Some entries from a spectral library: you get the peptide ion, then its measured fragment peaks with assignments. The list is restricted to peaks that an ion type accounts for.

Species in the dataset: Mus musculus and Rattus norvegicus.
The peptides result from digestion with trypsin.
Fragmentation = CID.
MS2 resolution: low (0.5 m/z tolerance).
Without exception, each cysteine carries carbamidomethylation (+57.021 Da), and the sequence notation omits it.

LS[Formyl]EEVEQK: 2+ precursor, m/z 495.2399
201.1 [7.6] a2
229.1 [22.8] b2
258.2 [10.7] y2-NH3
275.1 [12.2] y2
386.2 [24.1] y3-H2O
404.3 [26.4] y3
459.3 [7.6] a4
503.3 [27.9] y4
586.3 [9.8] b5
615.4 [7.7] y5-NH3
632.3 [44.0] y5
761.4 [100.0] y6
858.4 [13.8] y7-H2O
876.4 [38.3] y7
Reliability: probable

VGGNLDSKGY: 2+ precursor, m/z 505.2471
424.2 [28.7] b5-NH3
441.3 [15.3] b5
454.2 [31.5] y4
556.5 [14.8] b6
569.3 [100.0] y5
643.4 [61.1] b7
682.3 [37.7] y6
828.5 [14.1] b9
853.5 [19.2] y8
910.5 [32.9] y9
Reliability: probable